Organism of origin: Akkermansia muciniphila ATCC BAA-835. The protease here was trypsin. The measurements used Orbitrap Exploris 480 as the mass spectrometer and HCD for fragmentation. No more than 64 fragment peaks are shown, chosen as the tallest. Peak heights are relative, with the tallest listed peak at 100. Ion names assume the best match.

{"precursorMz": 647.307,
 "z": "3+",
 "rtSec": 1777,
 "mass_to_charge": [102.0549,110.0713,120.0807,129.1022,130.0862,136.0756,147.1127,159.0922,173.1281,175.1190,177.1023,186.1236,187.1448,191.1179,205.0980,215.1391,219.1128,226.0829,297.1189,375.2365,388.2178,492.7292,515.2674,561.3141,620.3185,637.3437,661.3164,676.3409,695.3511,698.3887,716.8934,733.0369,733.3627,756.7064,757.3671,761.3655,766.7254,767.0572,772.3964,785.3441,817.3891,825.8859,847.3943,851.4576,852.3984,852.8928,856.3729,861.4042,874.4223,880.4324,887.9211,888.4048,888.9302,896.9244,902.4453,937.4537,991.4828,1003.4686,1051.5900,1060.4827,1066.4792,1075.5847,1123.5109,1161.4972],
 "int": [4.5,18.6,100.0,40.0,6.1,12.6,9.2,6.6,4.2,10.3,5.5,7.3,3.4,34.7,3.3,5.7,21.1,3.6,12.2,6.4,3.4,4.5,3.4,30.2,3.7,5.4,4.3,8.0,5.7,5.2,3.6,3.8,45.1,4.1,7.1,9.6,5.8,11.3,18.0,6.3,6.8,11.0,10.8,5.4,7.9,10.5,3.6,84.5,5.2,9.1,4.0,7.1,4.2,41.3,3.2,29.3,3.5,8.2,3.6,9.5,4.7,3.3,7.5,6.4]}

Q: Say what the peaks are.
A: 175.12 y1 +R, 375.24 y3 +SI, 561.31 y4 +W, 676.34 y5 +D, 733.36 y6 +G, 880.43 y7 +F, 937.45 y8 +G, 1123.51 y10 +GE, 761.37 y13(2+) +RNQ, 825.89 y14(2+) +E, 861.40 y15(2+) +A, 896.92 y16(2+) +A, 219.11 b2 +FA, 817.39 b7, 874.42 b8 +G, 1003.47 b9 +E, 1060.48 b10 +G, 852.40 y15-18(2+), 852.89 y15-17(2+), 887.92 y16-18(2+), 888.40 y16-17(2+), 191.12 a2, 177.10 internal GF-28, 205.10 internal GF, 102.05 imm(E), 120.08 imm(F), 159.09 imm(W)

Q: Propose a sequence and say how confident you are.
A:
  FAAERNQGEGFGDWSIR (confidence 99%)

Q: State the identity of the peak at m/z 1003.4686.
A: The ion at m/z 1003.4686 is b9, corresponding to the first 9 residues (FAAERNQGE), charge 1+.

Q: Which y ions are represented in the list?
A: y1, y3, y4, y5, y6, y7, y8, y10, y13, y14, y15 and y16.

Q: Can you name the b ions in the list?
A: b2, b7, b8, b9 and b10.

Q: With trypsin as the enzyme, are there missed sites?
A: Missed after R5; count 1.